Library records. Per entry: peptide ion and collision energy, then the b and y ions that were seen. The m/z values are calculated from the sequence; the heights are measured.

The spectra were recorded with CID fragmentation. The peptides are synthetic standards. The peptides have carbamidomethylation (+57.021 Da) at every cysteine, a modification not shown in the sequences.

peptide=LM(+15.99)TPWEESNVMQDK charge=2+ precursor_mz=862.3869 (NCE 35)
261.127[8] (b2)
262.140[5] (y2)
362.174[19] (b3)
390.198[8] (y3)
459.227[1] (b4)
521.239[36] (y4)
620.307[7] (y5)
633.277[3] (y10^2)
645.307[4] (b5)
681.803[21] (y11^2)
732.327[66] (y12^2)
734.350[9] (y6)
774.349[4] (b6)
805.845[6] (y13^2)
821.382[41] (y7)
903.392[4] (b7)
950.425[25] (y8)
990.424[3] (b8)
1079.467[18] (y9)
1104.467[4] (b9)
1203.535[21] (b10)
1265.547[9] (y10)
1334.576[8] (b11)
1362.599[100] (y11)
1462.634[6] (b12)
1463.647[50] (y12)
1577.661[4] (b13)

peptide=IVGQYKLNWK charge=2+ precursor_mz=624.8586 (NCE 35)
213.160[6] (b2)
270.181[2] (b3)
333.192[5] (y2)
398.240[3] (b4)
426.242[2] (y6^2)
447.235[7] (y3)
490.272[2] (y7^2)
518.782[100] (y8^2)
551.806[3] (b9^2)
560.319[16] (y4)
561.303[7] (b5)
568.317[46] (y9^2)
688.414[12] (y5)
689.398[6] (b6)
802.482[5] (b7)
851.477[23] (y6)
916.525[8] (b8)
979.536[2] (y7)
1036.557[47] (y8)
1102.604[8] (b9)
1135.626[2] (y9)

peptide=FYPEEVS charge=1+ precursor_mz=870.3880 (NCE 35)
334.161[1] (y3)
408.192[1] (b3)
537.234[2] (b4)
560.256[57] (y5)
666.277[13] (b5)
723.320[2] (y6)
765.345[100] (b6)